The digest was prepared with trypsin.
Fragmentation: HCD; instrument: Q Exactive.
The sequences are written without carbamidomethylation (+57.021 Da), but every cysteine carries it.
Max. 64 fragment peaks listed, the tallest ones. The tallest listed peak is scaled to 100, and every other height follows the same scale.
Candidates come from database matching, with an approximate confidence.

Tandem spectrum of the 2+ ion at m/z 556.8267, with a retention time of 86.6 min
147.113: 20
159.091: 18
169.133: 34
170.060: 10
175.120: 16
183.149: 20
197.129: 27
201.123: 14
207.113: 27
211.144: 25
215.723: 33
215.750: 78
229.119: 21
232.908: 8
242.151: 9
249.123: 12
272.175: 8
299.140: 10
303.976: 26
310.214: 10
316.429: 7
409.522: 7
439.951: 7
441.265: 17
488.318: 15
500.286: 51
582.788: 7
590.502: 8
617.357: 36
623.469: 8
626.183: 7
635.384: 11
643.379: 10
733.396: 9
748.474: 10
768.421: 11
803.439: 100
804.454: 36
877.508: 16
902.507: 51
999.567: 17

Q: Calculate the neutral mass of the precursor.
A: Neutral mass = 2 × (m/z − 1.00728) = 1111.639 Da.

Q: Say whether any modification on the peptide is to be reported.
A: Negative.

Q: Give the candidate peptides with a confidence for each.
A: LPVWETIVR, probability 0.99

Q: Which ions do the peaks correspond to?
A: 175.120: y1; 488.318: y4; 617.357: y5; 803.439: y6; 902.507: y7; 999.567: y8; 500.286: y8^2; 211.144: b2; 310.214: b3; 183.149: a2; 169.133: internal PV-28; 197.129: internal PV; 159.091: imm(W)

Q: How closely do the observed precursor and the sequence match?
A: The expected m/z is 556.8268, making the error -0.1 ppm.

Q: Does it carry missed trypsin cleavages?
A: None present.